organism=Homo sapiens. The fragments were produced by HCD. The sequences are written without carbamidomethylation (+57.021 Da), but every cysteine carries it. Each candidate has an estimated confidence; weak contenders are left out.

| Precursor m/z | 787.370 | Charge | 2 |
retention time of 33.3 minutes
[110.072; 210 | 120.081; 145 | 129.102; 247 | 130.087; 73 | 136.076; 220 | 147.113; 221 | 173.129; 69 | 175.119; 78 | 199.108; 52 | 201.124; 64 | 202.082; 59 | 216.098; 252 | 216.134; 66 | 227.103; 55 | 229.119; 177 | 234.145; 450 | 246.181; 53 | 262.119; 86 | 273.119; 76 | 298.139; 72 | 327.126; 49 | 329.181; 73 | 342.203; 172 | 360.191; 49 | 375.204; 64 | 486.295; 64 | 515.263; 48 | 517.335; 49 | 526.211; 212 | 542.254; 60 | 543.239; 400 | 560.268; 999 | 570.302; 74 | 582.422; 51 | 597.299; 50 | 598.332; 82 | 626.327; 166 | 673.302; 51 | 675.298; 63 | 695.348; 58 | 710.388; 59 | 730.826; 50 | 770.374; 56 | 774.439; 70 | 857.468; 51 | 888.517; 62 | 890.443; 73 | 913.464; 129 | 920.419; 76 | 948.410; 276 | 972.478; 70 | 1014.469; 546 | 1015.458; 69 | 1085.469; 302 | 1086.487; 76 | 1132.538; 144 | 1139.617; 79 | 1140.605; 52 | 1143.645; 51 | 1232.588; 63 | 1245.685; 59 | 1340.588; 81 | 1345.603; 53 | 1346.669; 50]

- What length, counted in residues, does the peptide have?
  13 residues in total.

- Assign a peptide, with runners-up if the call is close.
  IDLFHCIDPNDSK
Match probability: 0.99

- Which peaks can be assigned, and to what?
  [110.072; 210 imm. H | 120.081; 145 imm. F | 129.102; 247 y1-H2O | 130.087; 73 y1-NH3 | 136.076; 220 ? | 147.113; 221 y1 | 173.129; 69 ? | 175.119; 78 ? | 199.108; 52 ? | 201.124; 64 a2 | 202.082; 59 ? | 216.098; 252 ? | 216.134; 66 y2-H2O | 227.103; 55 ? | 229.119; 177 b2 | 234.145; 450 y2 | 246.181; 53 ? | 262.119; 86 ? | 273.119; 76 ? | 298.139; 72 ? | 327.126; 49 ? | 329.181; 73 ? | 342.203; 172 b3 | 360.191; 49 ? | 375.204; 64 ? | 486.295; 64 ? | 515.263; 48 ? | 517.335; 49 ? | 526.211; 212 int. HCID | 542.254; 60 y5-H2O | 543.239; 400 y9++ | 560.268; 999 y5 | 570.302; 74 ? | 582.422; 51 ? | 597.299; 50 ? | 598.332; 82 a5 | 626.327; 166 b5 | 673.302; 51 ? | 675.298; 63 y6 | 695.348; 58 ? | 710.388; 59 ? | 730.826; 50 y12++ | 770.374; 56 y7-H2O | 774.439; 70 ? | 857.468; 51 ? | 888.517; 62 ? | 890.443; 73 ? | 913.464; 129 ? | 920.419; 76 ? | 948.410; 276 y8 | 972.478; 70 ? | 1014.469; 546 b8 | 1015.458; 69 ? | 1085.469; 302 y9 | 1086.487; 76 ? | 1132.538; 144 ? | 1139.617; 79 ? | 1140.605; 52 ? | 1143.645; 51 ? | 1232.588; 63 ? | 1245.685; 59 ? | 1340.588; 81 b11 | 1345.603; 53 y11 | 1346.669; 50 ?]
Looks chimeric with: TNLTQQLEQASIVK [z=2] - 216.098 b2 | 246.181 y2 | 329.181 b3 | 517.335 y5 | 774.439 y7 | 1143.645 y10